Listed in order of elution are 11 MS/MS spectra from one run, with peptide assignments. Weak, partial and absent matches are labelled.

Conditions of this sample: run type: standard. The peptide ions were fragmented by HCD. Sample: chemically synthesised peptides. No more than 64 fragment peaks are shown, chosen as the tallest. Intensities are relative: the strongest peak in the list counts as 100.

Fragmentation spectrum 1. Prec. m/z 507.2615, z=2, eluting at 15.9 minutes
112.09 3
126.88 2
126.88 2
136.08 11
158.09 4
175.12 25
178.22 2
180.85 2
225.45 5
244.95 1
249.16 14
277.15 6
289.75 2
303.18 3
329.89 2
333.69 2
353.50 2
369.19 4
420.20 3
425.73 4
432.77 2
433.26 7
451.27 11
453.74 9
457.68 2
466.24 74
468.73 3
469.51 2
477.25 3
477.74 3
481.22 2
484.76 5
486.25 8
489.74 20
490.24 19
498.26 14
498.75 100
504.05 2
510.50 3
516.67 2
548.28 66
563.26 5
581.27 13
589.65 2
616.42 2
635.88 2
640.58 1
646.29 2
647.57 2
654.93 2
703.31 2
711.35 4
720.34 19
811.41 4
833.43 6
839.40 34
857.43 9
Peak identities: y1 +R 175.12 | y2 +Q 303.18 | y3 +Y 466.24 | y4 +D 581.27 | y5²⁺ +R 369.19 | y6²⁺ +L 425.73 | b2 +YL 277.15 | b3 +R 433.26 | b4 +D 548.28 | b5 +Y 711.35 | b6 +Q 839.40 | b6²⁺ 420.20 | y1-NH3 158.09 | y4-H2O 563.26 | y5-NH3 720.34 | y6-NH3 833.43 | a2 249.16 | a6 811.41 | p-H2O²⁺ 498.26 | p-NH3²⁺ 498.75 | imm. R-NH3 112.09 | imm. Y 136.08
ID: YLRDYQR (0.99)

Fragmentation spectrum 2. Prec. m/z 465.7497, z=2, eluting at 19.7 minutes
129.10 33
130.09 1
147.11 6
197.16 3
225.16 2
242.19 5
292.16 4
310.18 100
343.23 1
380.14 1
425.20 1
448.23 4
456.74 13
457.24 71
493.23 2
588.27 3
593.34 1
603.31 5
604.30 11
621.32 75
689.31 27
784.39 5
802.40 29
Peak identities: y1 +K 147.11 | y2 +Y 310.18 | y3 +D 425.20 | y4 +Y 588.27 | y5 +T 689.31 | y6 +L 802.40 | b2 +KL 242.19 | b3 +T 343.23 | b5 +YD 621.32 | b6 +Y 784.39 | y1-H2O 129.10 | y1-NH3 130.09 | y2-H2O 292.16 | b2-NH3 225.16 | b5-H2O 603.31 | b5-NH3 604.30 | p-H2O²⁺ 456.74 | p-NH3²⁺ 457.24 | int(TYD) 380.14 | int(LTYD) 493.23
ID: KLTYDYK (0.99)

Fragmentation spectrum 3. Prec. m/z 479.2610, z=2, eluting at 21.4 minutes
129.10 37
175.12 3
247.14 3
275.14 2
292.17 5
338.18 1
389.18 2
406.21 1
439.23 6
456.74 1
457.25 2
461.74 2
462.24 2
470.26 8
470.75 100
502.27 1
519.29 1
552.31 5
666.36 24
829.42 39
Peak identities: y1 +R 175.12 | y2 +Y 338.18 | y3 +T 439.23 | y4 +L 552.31 | y5 +N 666.36 | y6 +Y 829.42 | b2 +KY 292.17 | b3 +N 406.21 | b4 +L 519.29 | b2-NH3 275.14 | b3-NH3 389.18 | b4-NH3 502.27 | p-H2O²⁺ 470.26 | p-NH3²⁺ 470.75
ID: KYNLTYR (0.99)

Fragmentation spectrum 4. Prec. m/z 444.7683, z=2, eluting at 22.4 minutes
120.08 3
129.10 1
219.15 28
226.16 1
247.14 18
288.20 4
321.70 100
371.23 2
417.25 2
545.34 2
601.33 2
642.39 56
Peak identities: y2 +LR 288.20 | y3 +E 417.25 | y4 +K 545.34 | y5 +P 642.39 | y5²⁺ 321.70 | y6²⁺ +V 371.23 | b2 +FV 247.14 | b5 +PKE 601.33 | a2 219.15 | int(PK) 226.16 | imm. F 120.08
ID: FVPKELR (0.99)

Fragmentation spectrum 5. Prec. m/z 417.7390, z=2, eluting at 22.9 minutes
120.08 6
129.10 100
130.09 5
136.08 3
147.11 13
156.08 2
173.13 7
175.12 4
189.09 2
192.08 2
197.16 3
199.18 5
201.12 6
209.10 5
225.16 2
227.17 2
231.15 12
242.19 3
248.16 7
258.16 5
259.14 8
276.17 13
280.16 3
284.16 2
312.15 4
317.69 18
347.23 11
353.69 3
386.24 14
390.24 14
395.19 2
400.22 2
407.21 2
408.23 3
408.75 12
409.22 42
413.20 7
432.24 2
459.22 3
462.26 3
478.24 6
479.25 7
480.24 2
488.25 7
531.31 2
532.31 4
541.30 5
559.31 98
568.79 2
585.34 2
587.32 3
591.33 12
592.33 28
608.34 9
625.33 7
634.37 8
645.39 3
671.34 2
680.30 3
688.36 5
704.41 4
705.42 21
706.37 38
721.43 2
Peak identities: y1 +K 147.11 | y2 +T 248.16 | y3 +V 347.23 | y4 +D 462.26 | y5 +P 559.31 | y5²⁺ 280.16 | y6 +F 706.37 | y6²⁺ 353.69 | b2 +KF 276.17 | b4 +PD 488.25 | b5 +V 587.32 | b6 +T 688.36 | y1-H2O 129.10 | y1-NH3 130.09 | y5-H2O 541.30 | b2-H2O 258.16 | b2-NH3 259.14 | b6-NH3 671.34 | p-NH3²⁺ 409.22 | int(VT-CO) 173.13 | int(VT) 201.12 | int(PDV) 312.15 | int(PDVT) 413.20 | int(FPDV) 459.22 | imm. F 120.08
ID: KFPDVTK (0.99)

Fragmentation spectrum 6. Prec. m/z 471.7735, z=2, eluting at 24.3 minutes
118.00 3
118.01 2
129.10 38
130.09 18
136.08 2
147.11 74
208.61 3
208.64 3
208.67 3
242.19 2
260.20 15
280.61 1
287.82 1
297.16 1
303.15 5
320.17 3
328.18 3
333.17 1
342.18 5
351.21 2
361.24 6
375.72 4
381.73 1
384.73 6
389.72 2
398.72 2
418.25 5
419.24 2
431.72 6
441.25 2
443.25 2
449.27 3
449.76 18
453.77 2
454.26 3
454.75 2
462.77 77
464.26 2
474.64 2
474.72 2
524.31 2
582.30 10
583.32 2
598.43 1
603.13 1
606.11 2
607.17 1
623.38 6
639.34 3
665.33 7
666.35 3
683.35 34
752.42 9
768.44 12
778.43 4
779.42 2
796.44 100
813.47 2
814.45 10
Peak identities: y1 +K 147.11 | y2 +L 260.20 | y3 +T 361.24 | y4 +Y 524.31 | y5 +V 623.38 | b2 +YR 320.17 | b3 +V 419.24 | b4 +Y 582.30 | b5 +T 683.35 | b5²⁺ 342.18 | b6 +L 796.44 | b6²⁺ 398.72 | y1-H2O 129.10 | y1-NH3 130.09 | y2-H2O 242.19 | y6-NH3²⁺ 381.73 | b2-NH3 303.15 | b5-H2O 665.33 | b5-H2O²⁺ 333.17 | b6-H2O 778.43 | b6-NH3 779.42 | b6-H2O²⁺ 389.72 | a6 768.44 | p-H2O²⁺ 462.77 | imm. Y 136.08
ID: YRVYTLK (0.95)

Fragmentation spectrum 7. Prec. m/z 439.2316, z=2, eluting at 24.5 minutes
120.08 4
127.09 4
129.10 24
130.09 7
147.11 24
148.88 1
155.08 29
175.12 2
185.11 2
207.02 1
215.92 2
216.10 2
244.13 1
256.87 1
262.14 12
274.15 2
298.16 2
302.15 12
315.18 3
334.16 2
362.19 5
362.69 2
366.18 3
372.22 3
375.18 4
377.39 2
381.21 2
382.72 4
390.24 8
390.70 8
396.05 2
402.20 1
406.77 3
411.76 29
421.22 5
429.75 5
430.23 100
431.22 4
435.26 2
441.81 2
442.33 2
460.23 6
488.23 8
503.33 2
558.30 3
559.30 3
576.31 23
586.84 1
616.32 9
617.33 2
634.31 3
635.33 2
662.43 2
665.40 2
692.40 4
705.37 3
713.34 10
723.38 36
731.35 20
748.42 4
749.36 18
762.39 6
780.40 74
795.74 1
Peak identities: y1 +K 147.11 | y2 +D 262.14 | y3 +K 390.24 | y4 +W 576.31 | y5 +F 723.38 | y5²⁺ 362.19 | y6 +G 780.40 | y6²⁺ 390.70 | b2 +PG 155.08 | b3 +F 302.15 | b4 +W 488.23 | b5 +K 616.32 | b6 +D 731.35 | b6²⁺ 366.18 | y1-H2O 129.10 | y1-NH3 130.09 | y2-H2O 244.13 | y3-H2O 372.22 | y4-H2O 558.30 | y5-H2O 705.37 | y6-H2O 762.39 | b6-H2O 713.34 | a2 127.09 | a3 274.15 | a4 460.23 | p-H2O²⁺ 430.23 | int(WK) 315.18 | int(FW) 334.16 | imm. F 120.08
ID: PGFWKDK (0.99)

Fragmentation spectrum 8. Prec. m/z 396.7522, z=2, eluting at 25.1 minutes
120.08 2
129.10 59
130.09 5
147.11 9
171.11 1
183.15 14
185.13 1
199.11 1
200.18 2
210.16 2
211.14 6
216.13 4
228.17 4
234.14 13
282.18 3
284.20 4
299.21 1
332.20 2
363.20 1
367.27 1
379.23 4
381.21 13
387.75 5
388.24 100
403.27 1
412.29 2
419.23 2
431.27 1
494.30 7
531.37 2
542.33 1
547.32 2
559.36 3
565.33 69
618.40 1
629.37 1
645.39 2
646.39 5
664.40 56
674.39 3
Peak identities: y1 +K 147.11 | y2 +S 234.14 | y3 +F 381.21 | y4 +L 494.30 | y5 +A 565.33 | y6 +V 664.40 | b2 +KV 228.17 | b3 +A 299.21 | b4 +L 412.29 | b5 +F 559.36 | b6 +S 646.39 | y1-H2O 129.10 | y1-NH3 130.09 | y2-H2O 216.13 | y3-H2O 363.20 | y5-H2O 547.32 | b2-H2O 210.16 | b2-NH3 211.14 | b3-NH3 282.18 | b5-NH3 542.33 | b6-NH3 629.37 | a2 200.18 | a5 531.37 | a6 618.40 | p-H2O²⁺ 387.75 | p-NH3²⁺ 388.24 | int(VA) 171.11 | int(AL) 185.13 | int(VAL) 284.20 | int(ALF) 332.20 | int(ALFS) 419.23 | int(VALF) 431.27 | imm. F 120.08
ID: KVALFSK (0.99)

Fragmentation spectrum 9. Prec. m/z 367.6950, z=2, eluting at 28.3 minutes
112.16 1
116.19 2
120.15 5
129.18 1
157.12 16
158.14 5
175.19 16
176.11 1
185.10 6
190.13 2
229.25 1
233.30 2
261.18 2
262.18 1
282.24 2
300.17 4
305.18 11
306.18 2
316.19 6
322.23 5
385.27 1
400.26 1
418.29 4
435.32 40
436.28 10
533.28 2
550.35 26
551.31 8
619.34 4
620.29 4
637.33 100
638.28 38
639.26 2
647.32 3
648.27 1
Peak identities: y5 637.33 | b2 +PS 185.10 | y4-NH3 533.28 | y5-NH3 620.29
ID: PSDLFR (0.35)

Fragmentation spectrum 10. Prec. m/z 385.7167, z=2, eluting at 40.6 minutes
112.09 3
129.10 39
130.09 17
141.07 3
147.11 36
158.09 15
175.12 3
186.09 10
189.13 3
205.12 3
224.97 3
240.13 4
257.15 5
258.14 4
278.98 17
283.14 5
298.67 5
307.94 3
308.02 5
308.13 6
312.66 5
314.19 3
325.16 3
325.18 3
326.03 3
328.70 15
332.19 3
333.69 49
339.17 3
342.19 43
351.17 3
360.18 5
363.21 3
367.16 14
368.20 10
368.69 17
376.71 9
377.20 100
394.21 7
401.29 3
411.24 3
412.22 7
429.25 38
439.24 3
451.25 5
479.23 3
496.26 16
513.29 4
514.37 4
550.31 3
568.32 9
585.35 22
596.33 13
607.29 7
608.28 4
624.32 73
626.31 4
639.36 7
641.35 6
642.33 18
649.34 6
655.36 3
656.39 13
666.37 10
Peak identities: y1 +K 147.11 | y3 +GQ 332.19 | y4 +P 429.25 | y5 +R 585.35 | y6 +A 656.39 | y6²⁺ 328.70 | b2 +NA 186.09 | b3 +R 342.19 | b4 +P 439.24 | b5 +G 496.26 | b6 +Q 624.32 | b6²⁺ 312.66 | y1-H2O 129.10 | y1-NH3 130.09 | y2-NH3 258.14 | y4-H2O 411.24 | y4-NH3 412.22 | y5-NH3 568.32 | y6-NH3 639.36 | b3-NH3 325.16 | b5-NH3 479.23 | b6-NH3 607.29 | a2 158.09 | a3 314.19 | a6 596.33 | p-H2O²⁺ 376.71 | p-NH3²⁺ 377.20 | int(PGQ) 283.14 | imm. R-NH3 112.09
ID: NARPGQK (0.99)

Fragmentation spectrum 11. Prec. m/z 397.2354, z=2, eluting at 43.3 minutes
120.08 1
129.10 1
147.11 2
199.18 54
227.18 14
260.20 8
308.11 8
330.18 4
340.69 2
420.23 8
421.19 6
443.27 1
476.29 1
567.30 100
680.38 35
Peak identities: y1 +K 147.11 | y2 +I 260.20 | y3 +C[Carbamidomethyl] 420.23 | y4 +F 567.30 | y5 +L 680.38 | y5²⁺ 340.69 | b2 +LL 227.18 | y1-H2O 129.10 | a2 199.18 | int(FC[Carbamidomethyl]) 308.11 | int(LFC[Carbamidomethyl]) 421.19 | imm. F 120.08
ID: LLFC[Carbamidomethyl]IK (0.99)